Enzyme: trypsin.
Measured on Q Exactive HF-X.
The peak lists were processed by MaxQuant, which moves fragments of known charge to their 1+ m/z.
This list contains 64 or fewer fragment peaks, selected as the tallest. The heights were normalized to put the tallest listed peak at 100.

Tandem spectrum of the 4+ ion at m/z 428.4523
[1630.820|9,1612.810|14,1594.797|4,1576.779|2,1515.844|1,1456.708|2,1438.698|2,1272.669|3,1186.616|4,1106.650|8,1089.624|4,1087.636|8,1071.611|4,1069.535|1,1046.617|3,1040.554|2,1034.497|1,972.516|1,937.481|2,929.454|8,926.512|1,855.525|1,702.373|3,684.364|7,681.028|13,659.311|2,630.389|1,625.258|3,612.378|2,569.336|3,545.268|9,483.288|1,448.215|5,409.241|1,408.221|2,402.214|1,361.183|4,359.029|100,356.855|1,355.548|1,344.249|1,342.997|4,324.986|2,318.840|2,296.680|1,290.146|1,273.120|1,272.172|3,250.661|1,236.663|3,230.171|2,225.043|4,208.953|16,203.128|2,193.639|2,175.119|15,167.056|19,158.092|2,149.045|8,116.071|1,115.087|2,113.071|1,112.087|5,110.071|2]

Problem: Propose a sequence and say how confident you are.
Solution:
1. (tmt)-RNS(ph)DNRNPSADR, probability 0.99

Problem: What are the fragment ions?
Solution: R-NH3 immonium (112.087); y1-NH3 (158.092); y1 (175.119); b1(2+) (193.639); whole tag (230.171); b2(2+) (250.661); y2-NH3 (273.120); y2 (290.146); y3 (361.183); y4 (448.215); b2-NH3 (483.288); y5 (545.268); b3-H3PO4 (569.336); y6 (659.311); b4-H3PO4 (684.364); y8 (929.454); b11-H3PO4 (1438.698)

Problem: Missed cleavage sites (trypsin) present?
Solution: Yes; the enzyme missed 2, after R1 and R6.

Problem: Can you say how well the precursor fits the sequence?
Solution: Referenced to the computed m/z of 428.4522, the error is +0.2 ppm.